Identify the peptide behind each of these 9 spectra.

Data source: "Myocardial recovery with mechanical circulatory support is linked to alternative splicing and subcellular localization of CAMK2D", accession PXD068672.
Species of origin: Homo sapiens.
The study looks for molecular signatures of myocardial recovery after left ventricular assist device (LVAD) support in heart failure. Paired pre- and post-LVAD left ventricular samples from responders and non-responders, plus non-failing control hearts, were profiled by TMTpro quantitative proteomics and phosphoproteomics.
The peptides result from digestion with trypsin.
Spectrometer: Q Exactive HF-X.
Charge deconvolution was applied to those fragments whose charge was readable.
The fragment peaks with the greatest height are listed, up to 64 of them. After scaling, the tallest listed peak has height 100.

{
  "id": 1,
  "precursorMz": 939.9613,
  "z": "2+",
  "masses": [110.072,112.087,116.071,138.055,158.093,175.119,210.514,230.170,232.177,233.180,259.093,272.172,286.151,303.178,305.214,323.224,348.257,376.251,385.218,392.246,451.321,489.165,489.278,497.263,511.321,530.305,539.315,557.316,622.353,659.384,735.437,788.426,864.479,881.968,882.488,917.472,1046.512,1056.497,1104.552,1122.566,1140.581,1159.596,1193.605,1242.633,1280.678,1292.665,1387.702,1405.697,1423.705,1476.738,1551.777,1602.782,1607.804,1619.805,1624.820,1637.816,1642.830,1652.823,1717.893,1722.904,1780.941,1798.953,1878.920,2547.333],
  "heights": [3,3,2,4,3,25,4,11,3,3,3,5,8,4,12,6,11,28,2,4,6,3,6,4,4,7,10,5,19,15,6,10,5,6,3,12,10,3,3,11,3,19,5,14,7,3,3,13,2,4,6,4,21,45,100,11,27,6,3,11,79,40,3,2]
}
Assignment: (tmtpro)-AYT(ph)LEEEAVSVQR, probability 99%
Error: -0.9 ppm
Matched peaks:
mz,ion
112.087,imm(R-NH3)
158.093,y1-NH3+
175.119,y1+
286.151,y2-NH3+
303.178,y2+
305.214,intact tag
348.257,a1+
376.251,b1+
385.218,y3-NH3+
489.278,y4+
511.321,a2+
539.315,b2+
622.353,b3-H3PO4+
659.384,y6+
735.437,b4-H3PO4+
788.426,y7+
864.479,b5-H3PO4+
917.472,y8+
1046.512,y9+
1122.566,b7-H3PO4+
1159.596,y10+
1193.605,b8-H3PO4+
1242.633,y11-H3PO4+
1292.665,b9-H3PO4+
1405.697,y12-H3PO4+
1878.920,precursor+

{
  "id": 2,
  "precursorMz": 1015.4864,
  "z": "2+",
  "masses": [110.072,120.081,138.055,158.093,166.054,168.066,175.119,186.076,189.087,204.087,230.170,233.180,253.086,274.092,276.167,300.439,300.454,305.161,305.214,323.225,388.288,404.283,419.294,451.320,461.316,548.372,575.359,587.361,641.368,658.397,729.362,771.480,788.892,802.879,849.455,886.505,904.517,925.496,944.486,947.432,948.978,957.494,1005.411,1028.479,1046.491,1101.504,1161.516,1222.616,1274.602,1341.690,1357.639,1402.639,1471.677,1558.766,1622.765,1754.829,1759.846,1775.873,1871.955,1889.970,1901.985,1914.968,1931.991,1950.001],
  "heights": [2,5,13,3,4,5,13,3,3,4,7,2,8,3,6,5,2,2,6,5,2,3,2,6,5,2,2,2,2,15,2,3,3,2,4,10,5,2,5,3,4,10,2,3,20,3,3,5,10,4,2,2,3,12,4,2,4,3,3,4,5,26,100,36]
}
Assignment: (tmtpro)-RNT(ph)IDSTSSFSQFR, probability 90%
Error: -0.4 ppm
Matched peaks:
mz,ion
120.081,imm(F)
158.093,y1-NH3+
175.119,y1+
305.161,y2-NH3+
305.214,intact tag
461.316,b1+
575.359,b2+
658.397,b3-H3PO4+
771.480,b4-H3PO4+
886.505,b5-H3PO4+
1028.479,y9-H2O+
1046.491,y9+
1161.516,y10+
1274.602,y11+
1357.639,y12-H3PO4+
1471.677,y13-H3PO4+

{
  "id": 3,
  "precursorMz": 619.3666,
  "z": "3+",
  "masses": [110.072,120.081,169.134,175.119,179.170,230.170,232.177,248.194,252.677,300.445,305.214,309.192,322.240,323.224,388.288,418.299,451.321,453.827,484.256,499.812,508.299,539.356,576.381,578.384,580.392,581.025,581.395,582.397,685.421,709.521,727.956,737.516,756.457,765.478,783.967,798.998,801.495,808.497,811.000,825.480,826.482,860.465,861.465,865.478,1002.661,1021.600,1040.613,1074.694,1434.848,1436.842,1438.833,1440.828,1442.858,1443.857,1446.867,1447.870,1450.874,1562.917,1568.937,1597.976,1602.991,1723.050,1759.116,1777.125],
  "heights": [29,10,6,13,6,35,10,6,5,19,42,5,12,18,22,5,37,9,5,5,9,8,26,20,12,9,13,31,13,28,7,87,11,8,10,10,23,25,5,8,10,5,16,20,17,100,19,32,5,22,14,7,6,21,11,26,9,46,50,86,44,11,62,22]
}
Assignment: (tmtpro)-K(tmtpro)PVS(ph)AFSK(tmtpro), probability 99%
Error: -0.6 ppm
Matched peaks:
mz,ion
120.081,imm(F)
305.214,intact tag
451.321,y1+
685.421,y3+
709.521,a1+
737.516,b1+
756.457,y4+
825.480,y5-H3PO4+
1002.661,b4-H3PO4+
1021.600,y7-H3PO4+

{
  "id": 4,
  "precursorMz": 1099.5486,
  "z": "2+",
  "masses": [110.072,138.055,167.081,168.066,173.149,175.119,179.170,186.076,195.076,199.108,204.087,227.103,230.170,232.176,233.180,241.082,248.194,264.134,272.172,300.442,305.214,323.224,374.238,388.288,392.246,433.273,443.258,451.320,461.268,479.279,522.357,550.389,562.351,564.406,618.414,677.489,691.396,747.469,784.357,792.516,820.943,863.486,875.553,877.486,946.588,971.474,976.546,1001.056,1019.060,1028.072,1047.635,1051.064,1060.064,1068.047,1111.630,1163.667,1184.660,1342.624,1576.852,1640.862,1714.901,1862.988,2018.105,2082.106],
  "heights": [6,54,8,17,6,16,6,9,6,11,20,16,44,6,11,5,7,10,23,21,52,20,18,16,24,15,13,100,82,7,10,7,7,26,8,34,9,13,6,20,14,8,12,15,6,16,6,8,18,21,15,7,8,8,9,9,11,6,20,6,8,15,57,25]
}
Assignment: (tmtpro)-SS(ph)PQSTDTAM(ox)DLLK(tmtpro), probability 85% / (tmtpro)-SSPQS(ph)TDTAM(ox)DLLK(tmtpro), probability 5%
Positional isomers that this scan does not fully resolve.
Error: -0.4 ppm
Matched peaks, taking the likeliest candidate:
mz,ion
305.214,intact tag
392.246,b1+
451.320,y1+
461.268,b2-H3PO4+
564.406,y2+
677.489,y3+
784.357,b4+
792.516,y4+
875.553,y5-CH4SO+
946.588,y6-CH4SO+
1047.635,y7-CH4SO+
1111.630,y7+

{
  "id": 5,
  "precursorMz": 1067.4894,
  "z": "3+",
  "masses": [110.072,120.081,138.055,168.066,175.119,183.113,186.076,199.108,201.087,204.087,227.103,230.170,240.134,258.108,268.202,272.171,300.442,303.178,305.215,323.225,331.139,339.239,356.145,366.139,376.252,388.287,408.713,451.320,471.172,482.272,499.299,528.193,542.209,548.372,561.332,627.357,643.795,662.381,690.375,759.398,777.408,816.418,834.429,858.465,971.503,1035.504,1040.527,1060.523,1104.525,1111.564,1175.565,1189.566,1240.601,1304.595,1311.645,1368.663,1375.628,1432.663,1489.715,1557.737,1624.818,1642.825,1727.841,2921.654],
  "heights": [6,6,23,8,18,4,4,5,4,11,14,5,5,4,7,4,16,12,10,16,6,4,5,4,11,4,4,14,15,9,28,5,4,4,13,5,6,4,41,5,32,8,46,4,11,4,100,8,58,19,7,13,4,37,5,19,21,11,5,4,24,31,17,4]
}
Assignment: [+304.2071]-AGGAESGPEEDALSLGAEAC[+45.9877]NFM[+15.9949]QPVGAR, probability 90%
Matched peaks:
mz,ion
120.081,imm(F)
175.119,y1+
258.108,GAE internal
303.178,y3+
305.215,intact tag
356.145,PEE internal
376.252,b1+
471.172,PEED internal
482.272,y5-NH3+
499.299,y5+
542.209,PEEDA internal
561.332,b4+
627.357,y6+
662.381,a5+
690.375,b5+
759.398,b6-H2O+
777.408,b6+
816.418,b7-H2O+
834.429,b7+
971.503,y9-CH4SO+
1035.504,y9+
1060.523,b9+
1189.566,b10+
1304.595,b11+
1375.628,b12+
1557.737,b14-H2O+
1727.841,b16-H2O+

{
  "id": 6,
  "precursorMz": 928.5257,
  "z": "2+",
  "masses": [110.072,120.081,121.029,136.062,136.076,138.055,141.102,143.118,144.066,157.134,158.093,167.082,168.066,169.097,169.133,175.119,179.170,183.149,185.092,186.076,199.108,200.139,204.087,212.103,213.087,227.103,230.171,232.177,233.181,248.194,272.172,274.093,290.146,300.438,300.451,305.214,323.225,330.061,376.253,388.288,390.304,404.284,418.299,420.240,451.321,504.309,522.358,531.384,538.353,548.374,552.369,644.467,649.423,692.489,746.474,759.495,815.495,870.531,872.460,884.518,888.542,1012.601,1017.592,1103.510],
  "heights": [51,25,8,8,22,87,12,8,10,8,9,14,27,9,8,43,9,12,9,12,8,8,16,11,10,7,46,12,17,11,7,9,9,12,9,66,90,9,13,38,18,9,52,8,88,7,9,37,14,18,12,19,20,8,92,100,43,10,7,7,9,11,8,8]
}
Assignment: (tmtpro)-LLLDPSS(ph)PPTK(tmtpro), probability 90% / (tmtpro)-LLLDPS(ph)SPPTK(tmtpro), probability 10%
Positional isomers that this scan does not fully resolve.
Error: +0.8 ppm
Matched peaks, taking the likeliest candidate:
mz,ion
305.214,intact tag
390.304,a1+
418.299,b1+
451.321,y1+
531.384,b2+
552.369,y2+
644.467,b3+
649.423,y3+
746.474,y4+
759.495,b4+
815.495,y5-H3PO4+
1012.601,b7-H3PO4+

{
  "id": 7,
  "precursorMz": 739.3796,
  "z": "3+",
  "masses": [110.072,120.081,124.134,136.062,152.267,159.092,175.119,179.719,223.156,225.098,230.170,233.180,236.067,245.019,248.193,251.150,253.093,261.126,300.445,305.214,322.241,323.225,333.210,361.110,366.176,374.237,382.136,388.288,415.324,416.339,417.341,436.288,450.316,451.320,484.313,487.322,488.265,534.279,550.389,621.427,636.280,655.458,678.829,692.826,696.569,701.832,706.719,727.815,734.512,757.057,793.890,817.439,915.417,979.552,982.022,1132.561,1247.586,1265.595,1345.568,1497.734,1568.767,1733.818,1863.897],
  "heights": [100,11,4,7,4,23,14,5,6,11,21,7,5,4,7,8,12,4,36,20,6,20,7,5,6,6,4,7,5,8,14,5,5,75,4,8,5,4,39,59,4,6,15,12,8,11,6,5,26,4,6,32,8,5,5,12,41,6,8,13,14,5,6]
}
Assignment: (tmtpro)-S(ph)LTNDWEDHLAVK(tmtpro), probability 95% / (tmtpro)-SLT(ph)NDWEDHLAVK(tmtpro), probability 5%
Positional isomers that this scan does not fully resolve.
Error: -0.1 ppm
Matched peaks, taking the likeliest candidate:
mz,ion
110.072,imm(H)
159.092,imm(W)
223.156,HL-CO internal
225.098,DH-CO internal
251.150,HL internal
253.093,DH internal
305.214,intact tag
366.176,DHL internal
382.136,EDH internal
436.288,y5++
451.320,y1+
487.322,b2-H3PO4+
550.389,y2+
621.427,y3+
692.826,b9-H3PO4++
706.719,precursor-H3PO4+++
734.512,y4+
817.439,b5-H3PO4+
915.417,b5+
1132.561,b7-H3PO4+
1247.586,b8-H3PO4+
1345.568,b8+
1497.734,b10-H3PO4+
1568.767,b11-H3PO4+

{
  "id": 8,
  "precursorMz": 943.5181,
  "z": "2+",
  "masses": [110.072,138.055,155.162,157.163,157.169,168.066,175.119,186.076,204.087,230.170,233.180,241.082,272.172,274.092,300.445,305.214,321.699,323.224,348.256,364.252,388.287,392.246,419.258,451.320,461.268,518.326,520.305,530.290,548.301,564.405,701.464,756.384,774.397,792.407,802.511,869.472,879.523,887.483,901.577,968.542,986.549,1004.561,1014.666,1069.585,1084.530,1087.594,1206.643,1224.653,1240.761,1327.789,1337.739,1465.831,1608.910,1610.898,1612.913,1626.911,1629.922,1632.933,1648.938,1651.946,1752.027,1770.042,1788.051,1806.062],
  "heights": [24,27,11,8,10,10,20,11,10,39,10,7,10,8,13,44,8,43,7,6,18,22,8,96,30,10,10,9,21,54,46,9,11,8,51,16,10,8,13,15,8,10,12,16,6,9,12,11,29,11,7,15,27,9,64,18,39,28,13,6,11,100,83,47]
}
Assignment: (tmtpro)-SS(ph)SPELVTHLK(tmtpro), probability 90% / (tmtpro)-SSS(ph)PELVTHLK(tmtpro), probability 10%
Positional isomers that this scan does not fully resolve.
Error: +0.5 ppm
Matched peaks, taking the likeliest candidate:
mz,ion
110.072,imm(H)
305.214,intact tag
364.252,a1+
392.246,b1+
451.320,y1+
461.268,b2-H3PO4+
548.301,b3-H3PO4+
564.405,y2+
701.464,y3+
774.397,b5-H3PO4+
802.511,y4+
887.483,b6-H3PO4+
901.577,y5+
986.549,b7-H3PO4+
1014.666,y6+
1084.530,b7+
1087.594,b8-H3PO4+
1224.653,b9-H3PO4+
1240.761,y8+
1327.789,y9+
1337.739,b10-H3PO4+

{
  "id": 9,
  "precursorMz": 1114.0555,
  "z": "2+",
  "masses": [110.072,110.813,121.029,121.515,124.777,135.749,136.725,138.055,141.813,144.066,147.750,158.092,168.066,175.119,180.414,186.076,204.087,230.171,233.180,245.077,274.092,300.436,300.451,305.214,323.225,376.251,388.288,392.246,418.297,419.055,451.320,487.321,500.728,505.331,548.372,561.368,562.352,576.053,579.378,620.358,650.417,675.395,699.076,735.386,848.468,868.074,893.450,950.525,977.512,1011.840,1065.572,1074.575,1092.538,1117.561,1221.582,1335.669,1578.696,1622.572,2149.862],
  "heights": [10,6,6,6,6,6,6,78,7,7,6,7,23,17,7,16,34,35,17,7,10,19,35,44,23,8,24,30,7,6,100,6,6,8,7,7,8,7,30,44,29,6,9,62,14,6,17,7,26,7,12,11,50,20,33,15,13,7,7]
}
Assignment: (tmtpro)-SIDDLEDELY(ph)AQK(tmtpro), probability 99%
Error: +0.5 ppm
Matched peaks:
mz,ion
245.077,ED internal
305.214,intact tag
392.246,b1+
451.320,y1+
487.321,b2-H2O+
505.331,b2+
561.368,y2-H2O+
562.352,y2-NH3+
579.378,y2+
620.358,b3+
650.417,y3+
735.386,b4+
848.468,b5+
893.450,y4+
977.512,b6+
1092.538,b7+
1117.561,y6-H2O+
1221.582,b8+